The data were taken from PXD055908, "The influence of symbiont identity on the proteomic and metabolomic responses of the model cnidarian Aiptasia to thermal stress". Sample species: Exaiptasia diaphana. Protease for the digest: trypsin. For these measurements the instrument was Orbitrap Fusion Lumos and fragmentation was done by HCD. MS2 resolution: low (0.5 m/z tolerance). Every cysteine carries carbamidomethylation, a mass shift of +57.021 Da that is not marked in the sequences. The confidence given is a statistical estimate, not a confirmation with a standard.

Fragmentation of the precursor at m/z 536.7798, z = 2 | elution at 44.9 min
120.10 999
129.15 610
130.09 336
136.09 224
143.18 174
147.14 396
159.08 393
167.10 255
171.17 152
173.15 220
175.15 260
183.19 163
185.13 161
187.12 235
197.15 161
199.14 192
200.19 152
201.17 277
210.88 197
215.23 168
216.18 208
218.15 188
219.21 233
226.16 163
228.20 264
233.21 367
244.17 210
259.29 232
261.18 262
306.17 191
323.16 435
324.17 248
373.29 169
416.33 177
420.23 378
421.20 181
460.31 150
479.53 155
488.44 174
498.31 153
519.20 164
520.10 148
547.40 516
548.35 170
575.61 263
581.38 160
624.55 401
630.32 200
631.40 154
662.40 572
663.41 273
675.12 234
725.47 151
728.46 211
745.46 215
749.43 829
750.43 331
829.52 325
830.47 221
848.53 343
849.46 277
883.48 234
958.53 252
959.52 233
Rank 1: (pyro)-QLVSSDELAK
How sure: confident
Next best: none found
Monoisotopic mass: 1071.5448 Da
Intensity explained: 26%
Bonds covered: 7 of 9
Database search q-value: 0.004
Source protein: Spectrin alpha chain (A0A913XIN2)
Protein positions: 1307-1316
Species: Exaiptasia diaphana
Order not fixed by the main ion series: Q1-L2, E7-L8
Identified fragments:
120.10 999 ?
129.15 610 y1-18
130.09 336 ?
136.09 224 ?
143.18 174 ?
147.14 396 y1
159.08 393 ?
167.10 255 ?
171.17 152 ?
173.15 220 ?
175.15 260 ?
183.19 163 ?
185.13 161 ?
187.12 235 ?
197.15 161 a2
199.14 192 ?
200.19 152 ?
201.17 277 y2-17
210.88 197 ?
215.23 168 ?
216.18 208 ?
218.15 188 y2
219.21 233 ?
226.16 163 ?
228.20 264 ?
233.21 367 ?
244.17 210 ?
259.29 232 ?
261.18 262 ?
306.17 191 b3-18
323.16 435 ?
324.17 248 ?
373.29 169 ?
416.33 177 ?
420.23 378 ?
421.20 181 ?
460.31 150 y4
479.53 155 ?
488.44 174 ?
498.31 153 b5
519.20 164 ?
520.10 148 ?
547.40 516 ?
548.35 170 ?
575.61 263 ?
581.38 160 ?
624.55 401 ?
630.32 200 ?
631.40 154 ?
662.40 572 y6
663.41 273 y6 13C
675.12 234 ?
725.47 151 ?
728.46 211 ?
745.46 215 ?
749.43 829 y7
750.43 331 y7 13C
829.52 325 ?
830.47 221 ?
848.53 343 y8
849.46 277 ?
883.48 234 ?
958.53 252 ?
959.52 233 ?